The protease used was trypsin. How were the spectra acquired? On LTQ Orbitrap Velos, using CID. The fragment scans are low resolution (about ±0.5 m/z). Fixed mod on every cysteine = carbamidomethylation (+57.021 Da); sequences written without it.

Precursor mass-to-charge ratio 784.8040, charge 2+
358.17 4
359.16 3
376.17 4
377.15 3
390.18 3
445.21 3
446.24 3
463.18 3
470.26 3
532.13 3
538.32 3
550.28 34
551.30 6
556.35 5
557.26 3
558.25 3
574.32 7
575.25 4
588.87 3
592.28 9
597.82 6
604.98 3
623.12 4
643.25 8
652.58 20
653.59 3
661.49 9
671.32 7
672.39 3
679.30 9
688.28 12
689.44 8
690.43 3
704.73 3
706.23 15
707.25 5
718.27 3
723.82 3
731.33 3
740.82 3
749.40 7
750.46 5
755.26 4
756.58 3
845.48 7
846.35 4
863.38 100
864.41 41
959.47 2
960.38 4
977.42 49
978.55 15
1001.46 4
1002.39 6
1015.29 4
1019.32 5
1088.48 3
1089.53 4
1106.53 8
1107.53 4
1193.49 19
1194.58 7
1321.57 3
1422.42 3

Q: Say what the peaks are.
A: y3 +QDK = 390.18; y4 +C = 550.28; y5 +E = 679.30; y7 +PS = 863.38; y8 +N = 977.42; y9 +E = 1106.53; y10 +S = 1193.49; y11 +Q = 1321.57; y11 2+ = 661.49; b3 +CSQ = 376.17; b4 +S = 463.18; b5 +E = 592.28; b6 +N = 706.23; b9 +PSE = 1019.32; b12 +CQD = 1422.42; y8-H2O = 959.47; y8-NH3 = 960.38; y9-H2O = 1088.48; y9-NH3 = 1089.53; y11-H2O 2+ = 652.58; b3-H2O = 358.17; b4-H2O = 445.21; b4-NH3 = 446.24; b5-H2O = 574.32; b6-H2O = 688.28; b9-H2O = 1001.46; b9-NH3 = 1002.39; y4 13C = 551.30; b6 13C = 707.25; y7 13C = 864.41; y8 13C = 978.55; y9 13C = 1107.53; y10 13C = 1194.58

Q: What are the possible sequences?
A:
1. CSQSENPSECQDK, 99%

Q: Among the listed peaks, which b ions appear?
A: b3, b4, b5, b6, b9 and b12.

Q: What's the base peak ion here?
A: Peak m/z 863.38 -> y7: the last 7 residues (PSECQDK), charge 1+.

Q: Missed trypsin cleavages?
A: Missed cleavages: none.

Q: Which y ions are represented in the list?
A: y3, y4, y5, y7, y8, y9, y10 and y11.